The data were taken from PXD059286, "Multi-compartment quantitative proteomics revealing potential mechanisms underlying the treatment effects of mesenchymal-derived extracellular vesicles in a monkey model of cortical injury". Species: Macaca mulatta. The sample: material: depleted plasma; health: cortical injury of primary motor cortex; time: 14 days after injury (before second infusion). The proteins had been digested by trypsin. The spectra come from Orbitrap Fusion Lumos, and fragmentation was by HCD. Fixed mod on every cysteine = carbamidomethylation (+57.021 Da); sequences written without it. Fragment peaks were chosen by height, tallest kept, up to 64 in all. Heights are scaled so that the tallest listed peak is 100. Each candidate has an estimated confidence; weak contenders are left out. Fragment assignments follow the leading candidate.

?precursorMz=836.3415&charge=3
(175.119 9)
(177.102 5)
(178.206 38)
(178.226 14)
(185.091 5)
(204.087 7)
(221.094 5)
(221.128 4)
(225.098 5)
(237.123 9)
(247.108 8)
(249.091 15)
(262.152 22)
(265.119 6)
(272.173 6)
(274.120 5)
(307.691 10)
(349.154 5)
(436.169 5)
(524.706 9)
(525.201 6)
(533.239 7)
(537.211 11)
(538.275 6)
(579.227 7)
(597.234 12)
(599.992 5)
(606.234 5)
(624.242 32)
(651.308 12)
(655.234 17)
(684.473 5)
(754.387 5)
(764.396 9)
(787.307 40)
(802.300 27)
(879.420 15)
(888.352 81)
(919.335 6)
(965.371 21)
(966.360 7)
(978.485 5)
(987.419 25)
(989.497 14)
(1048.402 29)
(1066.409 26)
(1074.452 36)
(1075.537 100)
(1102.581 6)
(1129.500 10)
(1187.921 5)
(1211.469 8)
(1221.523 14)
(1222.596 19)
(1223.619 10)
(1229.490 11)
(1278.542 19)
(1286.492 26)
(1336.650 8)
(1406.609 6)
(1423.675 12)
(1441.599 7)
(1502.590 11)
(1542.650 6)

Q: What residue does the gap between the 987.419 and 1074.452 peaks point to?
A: Spacing 87.033 -> serine (S), residue mass 87.032.

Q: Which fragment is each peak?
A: 175.119 = y1+ +R | 262.152 = y2+ +S | 537.211 = y4+ +CD | 624.242 = y5+ +S | 787.307 = y6+ +Y | 888.352 = y7+ +T | 987.419 = y8+ +V | 1074.452 = y9+ +S | 1221.523 = y10+ +F | 1278.542 = y11+ +G | 1441.599 = y12+ +Y | 1542.650 = y13+ +T | 225.098 = b2+ +HS | 655.234 = b6+ | 802.300 = b7+ +F | 965.371 = b8+ +Y | 1066.409 = b9+ +T | 1229.490 = b10+ +Y | 1286.492 = b11+ +G | 606.234 = y5-H2O+ | 436.169 = y7-NH3++ | 1048.402 = b9-H2O+ | 524.706 = b9-H2O++ | 1211.469 = b10-H2O+ | 1502.590 = b13-H2O+ | 221.094 = int(YG) | 237.123 = int(YT-CO) | 247.108 = int(YT-H2O) | 265.119 = int(YT)

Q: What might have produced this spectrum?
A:
- HSGEEDFYTYGFSVTYSCDSR	almost certain, 99%
Another precursor seems to contribute: M[+15.9949]TSNFPVDLSEYPR (2+), giving 249.091 = b2+ | 272.173 = y2+ | 597.234 = b5+ | 651.308 = y5+ | 764.396 = y6+ | 879.420 = y7+ | 978.485 = y8+ | 1075.537 = y9+ | 1336.650 = y11+